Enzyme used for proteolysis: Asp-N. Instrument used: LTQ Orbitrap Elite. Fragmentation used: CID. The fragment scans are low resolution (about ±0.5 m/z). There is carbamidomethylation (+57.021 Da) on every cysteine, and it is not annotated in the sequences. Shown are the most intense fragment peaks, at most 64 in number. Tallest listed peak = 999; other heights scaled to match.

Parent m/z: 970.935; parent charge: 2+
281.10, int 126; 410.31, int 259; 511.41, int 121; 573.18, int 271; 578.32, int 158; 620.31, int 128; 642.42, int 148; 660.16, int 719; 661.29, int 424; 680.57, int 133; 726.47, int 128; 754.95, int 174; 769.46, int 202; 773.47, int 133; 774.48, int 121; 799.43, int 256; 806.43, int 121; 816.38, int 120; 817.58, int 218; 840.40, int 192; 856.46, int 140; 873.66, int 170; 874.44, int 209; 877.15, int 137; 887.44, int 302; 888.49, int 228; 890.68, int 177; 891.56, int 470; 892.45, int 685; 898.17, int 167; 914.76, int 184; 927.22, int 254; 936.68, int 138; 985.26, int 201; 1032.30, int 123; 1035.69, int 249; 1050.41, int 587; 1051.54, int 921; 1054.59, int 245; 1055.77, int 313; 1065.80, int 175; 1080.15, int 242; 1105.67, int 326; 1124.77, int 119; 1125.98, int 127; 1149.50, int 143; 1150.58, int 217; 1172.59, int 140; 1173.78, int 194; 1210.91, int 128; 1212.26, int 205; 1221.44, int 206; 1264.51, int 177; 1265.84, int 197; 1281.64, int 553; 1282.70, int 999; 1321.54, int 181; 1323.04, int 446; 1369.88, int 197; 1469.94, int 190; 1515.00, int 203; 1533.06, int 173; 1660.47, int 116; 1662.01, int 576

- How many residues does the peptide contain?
  16 residues.

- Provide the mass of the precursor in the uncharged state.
  The value is 1939.855 Da, the product of (m/z − 1.00728) and 2.

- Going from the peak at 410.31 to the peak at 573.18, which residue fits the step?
  Here the gap is 162.87, a match for tyrosine (Y) with its residue mass of 163.06.

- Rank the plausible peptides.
  DFPLFTAVYNISYEDM[Oxidation] - 0.99

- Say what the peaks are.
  {"y2": 281.10, "y3": 410.31, "y4": 573.18, "b5": 620.31, "y5": 660.16, "y6": 773.47, "y7": 887.44, "b8": 891.56, "y8": 1050.41, "b9": 1054.59, "y9": 1149.50, "b10-H2O": 1150.58, "b11-NH3": 1264.51, "b11": 1281.64, "y11": 1321.54}

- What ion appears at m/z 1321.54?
  The signal at m/z 1321.54 corresponds to y11, namely the last 11 residues (TAVYNISYEDM), charge 1+.

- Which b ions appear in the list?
  b5, b8, b9 and b11.

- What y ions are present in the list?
  y2, y3, y4, y5, y6, y7, y8, y9 and y11.

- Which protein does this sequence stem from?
  Glycerol-3-phosphate dehydrogenase [NAD(+)] 1 (gpd1, P21696), residues 345 to 360.